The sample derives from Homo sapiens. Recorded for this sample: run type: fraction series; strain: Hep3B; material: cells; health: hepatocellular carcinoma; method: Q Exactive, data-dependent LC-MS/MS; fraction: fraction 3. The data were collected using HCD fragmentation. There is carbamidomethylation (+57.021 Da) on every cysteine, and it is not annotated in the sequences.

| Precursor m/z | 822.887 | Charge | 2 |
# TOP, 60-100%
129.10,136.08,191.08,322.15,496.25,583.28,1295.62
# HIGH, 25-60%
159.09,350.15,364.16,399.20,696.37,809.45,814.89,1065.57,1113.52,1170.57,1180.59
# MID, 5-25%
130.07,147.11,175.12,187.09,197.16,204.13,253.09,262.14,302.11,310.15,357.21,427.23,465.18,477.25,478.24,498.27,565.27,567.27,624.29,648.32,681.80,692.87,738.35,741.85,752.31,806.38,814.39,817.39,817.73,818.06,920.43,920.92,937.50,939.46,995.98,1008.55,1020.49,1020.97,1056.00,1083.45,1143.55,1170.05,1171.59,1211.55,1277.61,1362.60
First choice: YWDN[+0.9840]GAQIISPHDK (0.99)
Modified residues: deamidation on N4
Formula: C74H105N19O24
Monoisotopic mass: 1643.7580 Da
Matched intensity: 55%
Backbone bonds with an ion: 12 of 13
Protein: Phosphopentomutase (PGM2, Q96G03)
Protein positions: 177-190
Taxon: Homo sapiens
Fragment matches: y12 = 1295.62, a2 = 322.15, y4 = 496.25, Imm-Y = 136.08, y5 = 583.28, y1-H2O = 129.10, b2 = 350.15, y11 = 1180.59, y6 = 696.37, y7 = 809.45, y3 = 399.20, y10 = 1065.57, Imm-W = 159.09, y8 = 937.50, b3 = 465.18, y1 = 147.11, y9 = 1008.55, y5-H2O = 565.27, y4-H2O = 478.24, y12-H2O = 1277.61, int. HD = 253.09, y2 = 262.14, y12++ = 648.32, int. WD = 302.11